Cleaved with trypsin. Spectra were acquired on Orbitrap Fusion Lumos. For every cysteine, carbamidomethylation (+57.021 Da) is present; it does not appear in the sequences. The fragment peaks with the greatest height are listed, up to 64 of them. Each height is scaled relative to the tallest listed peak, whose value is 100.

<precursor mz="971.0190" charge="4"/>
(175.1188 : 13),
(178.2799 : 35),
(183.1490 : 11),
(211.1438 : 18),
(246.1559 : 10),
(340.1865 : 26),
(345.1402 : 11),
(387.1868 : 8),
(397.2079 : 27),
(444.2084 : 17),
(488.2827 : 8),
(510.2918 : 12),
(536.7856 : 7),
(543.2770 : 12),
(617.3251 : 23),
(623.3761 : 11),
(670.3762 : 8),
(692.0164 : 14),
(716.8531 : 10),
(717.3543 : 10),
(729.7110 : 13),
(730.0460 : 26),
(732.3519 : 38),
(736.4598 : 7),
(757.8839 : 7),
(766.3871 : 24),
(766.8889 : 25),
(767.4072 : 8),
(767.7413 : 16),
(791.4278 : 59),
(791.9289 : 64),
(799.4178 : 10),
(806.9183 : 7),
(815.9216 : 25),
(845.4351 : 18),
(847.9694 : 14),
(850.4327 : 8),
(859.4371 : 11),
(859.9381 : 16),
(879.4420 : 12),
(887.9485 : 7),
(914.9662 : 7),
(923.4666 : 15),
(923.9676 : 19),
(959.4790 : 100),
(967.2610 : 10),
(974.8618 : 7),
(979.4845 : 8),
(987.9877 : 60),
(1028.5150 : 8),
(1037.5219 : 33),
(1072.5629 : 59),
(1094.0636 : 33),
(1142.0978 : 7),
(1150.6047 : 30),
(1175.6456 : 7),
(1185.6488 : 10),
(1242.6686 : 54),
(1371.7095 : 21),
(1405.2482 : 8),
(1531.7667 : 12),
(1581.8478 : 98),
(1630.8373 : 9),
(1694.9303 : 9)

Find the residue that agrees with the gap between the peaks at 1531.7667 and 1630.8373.
That is a gap of 99.0706, so it matches valine (V) (residue mass 99.0684).

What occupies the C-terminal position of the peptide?
R = arginine.

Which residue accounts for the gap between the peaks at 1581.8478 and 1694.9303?
Peak-to-peak difference 113.0825; matches leucine or isoleucine (L/I), residue mass 113.0841.

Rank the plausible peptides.
  IGTDIEAVDKAM(ox)TAVVSGAEVILPLEGLINIDEEIAR, probability 99%

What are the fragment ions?
ion	m/z
y1	175.1188
int(LP-CO)	183.1490
int(LP)	211.1438
y2	246.1559
int(PLE)	340.1865
int(SGAE)	345.1402
b4	387.1868
int(PLEG)	397.2079
y4	488.2827
int(PLEGL)	510.2918
y9^2	536.7856
y5	617.3251
int(PLEGLI)	623.3761
b14^2	716.8531
b14^2 13C	717.3543
y6	732.3519
b15^2	766.3871
b15^2 13C	766.8889
y14^2	791.4278
y14^2 13C	791.9289
b8	799.4178
b16-H2O^2	806.9183
b16^2	815.9216
y7	845.4351
y15^2	847.9694
b17-H2O^2	850.4327
b17^2	859.4371
b17^2 13C	859.9381
b18-NH3^2	879.4420
b18^2	887.9485
b19^2	923.4666
b19^2 13C	923.9676
y8	959.4790
b20^2	987.9877
b21-H2O^2	1028.5150
b21^2	1037.5219
y9	1072.5629
b22^2	1094.0636
b23-NH3^2	1142.0978
b23^2	1150.6047
y22^2	1175.6456
y10	1185.6488
y11	1242.6686
y12	1371.7095
b28^2	1405.2482
b15	1531.7667
y14	1581.8478
b16	1630.8373
y15	1694.9303

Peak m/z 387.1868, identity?
The ion b4 gives the peak at m/z 387.1868; it corresponds to the first 4 residues (IGTD), charge 1+.

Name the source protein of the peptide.
Valine--tRNA ligase (valS, Q05873), residues 785 to 821.

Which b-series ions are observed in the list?
b4, b8, b14, b15, b16, b17, b18, b19, b20, b21, b22, b23 and b28.